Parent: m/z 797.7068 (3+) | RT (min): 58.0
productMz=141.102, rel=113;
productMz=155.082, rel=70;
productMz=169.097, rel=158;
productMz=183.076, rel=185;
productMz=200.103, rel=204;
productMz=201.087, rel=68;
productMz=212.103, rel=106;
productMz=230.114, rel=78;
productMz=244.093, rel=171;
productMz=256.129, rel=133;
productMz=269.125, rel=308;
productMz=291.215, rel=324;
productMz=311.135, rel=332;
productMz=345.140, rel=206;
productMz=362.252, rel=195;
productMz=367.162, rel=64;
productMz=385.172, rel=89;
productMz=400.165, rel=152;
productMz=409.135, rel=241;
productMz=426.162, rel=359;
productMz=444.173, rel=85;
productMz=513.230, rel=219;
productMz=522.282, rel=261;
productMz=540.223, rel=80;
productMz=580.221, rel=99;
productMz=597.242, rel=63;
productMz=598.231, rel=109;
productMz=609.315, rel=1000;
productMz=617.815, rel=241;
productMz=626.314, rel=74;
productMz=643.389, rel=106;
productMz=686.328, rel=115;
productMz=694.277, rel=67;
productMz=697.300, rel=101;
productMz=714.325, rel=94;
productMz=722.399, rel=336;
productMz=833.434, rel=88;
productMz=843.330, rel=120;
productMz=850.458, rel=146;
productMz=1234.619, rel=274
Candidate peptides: {"[Acetyl]-GTQDPGNMGTGVPASEQISC[Carbamidomethyl]AK[iTRAQ4plex]": "fairly high"}
Formula: C94[13C]3H159N28[15N]O37S2 | Calculated mass: 2390.0964 Da | Share of listed intensity explained: 82% | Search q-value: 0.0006 | Protein match: Non-lysosomal glucosylceramidase (GBA2, Q9HCG7) | Organism: Homo sapiens | Residues the ladder does not order: G1-T2, Q3-D4, P5-M8, G9-V12, P13-E16
Fragment annotation:
- int(PA-CO), 141.102
- int(PG), 155.082
- int(PA), 169.097
- b2-H2O, 183.076
- b2, 201.087
- int(TQ-H2O), 212.103
- int(TQ), 230.114
- int(QD), 244.093
- int(PAS), 256.129
- int(PGN), 269.125
- y1, 291.215
- b3-H2O, 311.135
- int(TQD), 345.140
- y2, 362.252
- int(PASE), 385.172
- int(PGNM), 400.165
- b4-H2O, 426.162
- b4, 444.173
- int(PASEQ), 513.230
- y3, 522.282
- y4, 609.315
- y10 2+, 617.815
- int(PASEQI), 626.314
- b7-H2O, 694.277
- y5, 722.399
- y6-NH3, 833.434
- b8, 843.330
- y6, 850.458
- y10, 1234.619

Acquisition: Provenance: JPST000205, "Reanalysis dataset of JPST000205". Taxon: Homo sapiens. Experimental condition: strain: HCT116; material: cells; health: colorectal cancer; itraq mix: metastatic clone (116, 117) vs non-metastatic parent clone (114, 115). Enzyme: trypsin. Instrument of acquisition: LTQ Orbitrap Velos.